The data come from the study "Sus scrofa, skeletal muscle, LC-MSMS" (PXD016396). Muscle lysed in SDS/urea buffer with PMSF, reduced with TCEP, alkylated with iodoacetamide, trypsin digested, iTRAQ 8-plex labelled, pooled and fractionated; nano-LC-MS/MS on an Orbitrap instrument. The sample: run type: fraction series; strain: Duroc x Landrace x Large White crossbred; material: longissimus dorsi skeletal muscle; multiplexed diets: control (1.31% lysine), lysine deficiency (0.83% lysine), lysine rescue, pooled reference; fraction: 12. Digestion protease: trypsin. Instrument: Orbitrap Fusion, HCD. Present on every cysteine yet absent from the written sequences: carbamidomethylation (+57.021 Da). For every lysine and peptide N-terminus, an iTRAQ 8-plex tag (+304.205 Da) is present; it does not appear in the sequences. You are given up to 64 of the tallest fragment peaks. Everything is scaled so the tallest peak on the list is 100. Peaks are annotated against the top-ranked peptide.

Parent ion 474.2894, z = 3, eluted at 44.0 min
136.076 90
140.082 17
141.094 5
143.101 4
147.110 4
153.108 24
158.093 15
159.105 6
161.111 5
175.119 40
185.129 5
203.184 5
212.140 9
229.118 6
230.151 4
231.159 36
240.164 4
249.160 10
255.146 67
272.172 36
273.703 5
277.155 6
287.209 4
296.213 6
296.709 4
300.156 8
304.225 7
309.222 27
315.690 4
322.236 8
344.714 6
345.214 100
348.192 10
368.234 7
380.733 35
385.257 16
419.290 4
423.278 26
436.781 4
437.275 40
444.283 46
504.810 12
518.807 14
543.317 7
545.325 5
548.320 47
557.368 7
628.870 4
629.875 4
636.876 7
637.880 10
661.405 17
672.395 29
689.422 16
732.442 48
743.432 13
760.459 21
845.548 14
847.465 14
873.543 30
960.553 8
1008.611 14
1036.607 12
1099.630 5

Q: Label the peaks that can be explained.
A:
136.076: imm. Y
158.093: y1-17
175.119: y1
185.129: int. AL
229.118: int. ID
231.159: b1(2+)
249.160: int. LY-28
255.146: y2-17
272.172: y2
277.155: int. LY
300.156: int. IDA
345.214: b3(2+)
348.192: int. ALY
368.234: y3-17
380.733: b4(2+)
385.257: y3
437.275: b5(2+)
518.807: b6(2+)
548.320: y4
557.368: b2-17
661.405: y5
672.395: b3-17
689.422: b3
732.442: y6
743.432: b4-17
760.459: b4
845.548: a5
847.465: y7
873.543: b5
960.553: y8
1008.611: a6
1036.607: b6

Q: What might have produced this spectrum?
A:
1. RIDALYLPR [99%]